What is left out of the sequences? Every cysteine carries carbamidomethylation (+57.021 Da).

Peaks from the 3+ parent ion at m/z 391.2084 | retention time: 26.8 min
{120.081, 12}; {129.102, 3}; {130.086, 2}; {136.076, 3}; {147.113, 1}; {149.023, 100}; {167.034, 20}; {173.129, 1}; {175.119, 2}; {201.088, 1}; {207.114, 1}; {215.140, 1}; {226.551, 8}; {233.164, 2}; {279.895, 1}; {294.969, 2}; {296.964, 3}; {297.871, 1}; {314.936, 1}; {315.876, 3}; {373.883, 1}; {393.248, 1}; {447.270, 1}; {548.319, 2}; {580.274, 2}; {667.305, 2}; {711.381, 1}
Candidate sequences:
- FLEAYTSGKR (prob. 90%)
PTMs: none
Formula: C53H82N14O16
Calculated monoisotopic mass: 1170.6033 Da
Precursor mass error: +0.0 ppm
Matched intensity: 14%
Bonds covered: 4 of 9
Matched peaks: 175.12: y1; 447.27: y4; 548.32: y5; 711.38: y6; 233.16: a2; 120.08: imm. F; 136.08: imm. Y

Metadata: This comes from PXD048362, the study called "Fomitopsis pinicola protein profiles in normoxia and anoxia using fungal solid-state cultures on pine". Sample origin: Fomitopsis pinicola. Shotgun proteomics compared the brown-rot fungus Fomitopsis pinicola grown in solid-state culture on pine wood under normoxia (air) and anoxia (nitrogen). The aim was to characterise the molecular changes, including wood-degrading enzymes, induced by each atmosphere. The proteins were cleaved with trypsin. Which instrument? Orbitrap Exploris 480.